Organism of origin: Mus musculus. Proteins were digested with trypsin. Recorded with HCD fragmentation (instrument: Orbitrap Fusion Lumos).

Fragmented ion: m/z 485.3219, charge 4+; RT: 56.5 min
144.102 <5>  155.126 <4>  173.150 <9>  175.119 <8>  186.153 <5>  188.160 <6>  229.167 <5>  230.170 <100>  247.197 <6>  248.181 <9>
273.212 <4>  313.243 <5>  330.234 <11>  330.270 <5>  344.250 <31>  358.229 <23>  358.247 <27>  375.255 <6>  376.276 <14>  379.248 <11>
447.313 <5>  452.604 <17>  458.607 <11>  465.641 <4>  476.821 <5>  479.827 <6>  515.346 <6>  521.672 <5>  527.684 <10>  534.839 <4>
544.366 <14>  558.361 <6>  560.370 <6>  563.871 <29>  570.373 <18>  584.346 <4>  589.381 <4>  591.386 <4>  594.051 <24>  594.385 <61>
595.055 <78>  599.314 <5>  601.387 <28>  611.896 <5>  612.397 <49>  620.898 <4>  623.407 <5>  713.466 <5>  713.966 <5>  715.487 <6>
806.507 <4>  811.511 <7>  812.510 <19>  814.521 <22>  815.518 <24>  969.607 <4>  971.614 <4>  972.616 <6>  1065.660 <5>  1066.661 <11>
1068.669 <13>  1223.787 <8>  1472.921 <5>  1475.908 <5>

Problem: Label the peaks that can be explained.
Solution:
376.276  y1 +K(tmt)
447.313  y2 +A
544.366  y3 +P
601.387  y4 +G
479.827  y5 2+ +K(tmt)
515.346  y6 2+ +A
563.871  y7 2+ +P
1223.787  y8 +P
612.397  y8 2+
527.684  y9 3+ +K(tmt)
358.229  b1 +(tmt)-Q
715.487  b2 +K(tmt)
358.247  b2 2+
465.641  b7 3+
521.672  b9 3+ +PA
330.234  a1
623.407  internal K(tmt)PPA
230.170  intact tag

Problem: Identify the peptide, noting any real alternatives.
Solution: (tmt)-QK(tmt)PPAK(tmt)GPAK(tmt) 99%

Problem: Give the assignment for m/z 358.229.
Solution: The signal at m/z 358.229 corresponds to b1, namely the first residue (Q), charge 1+.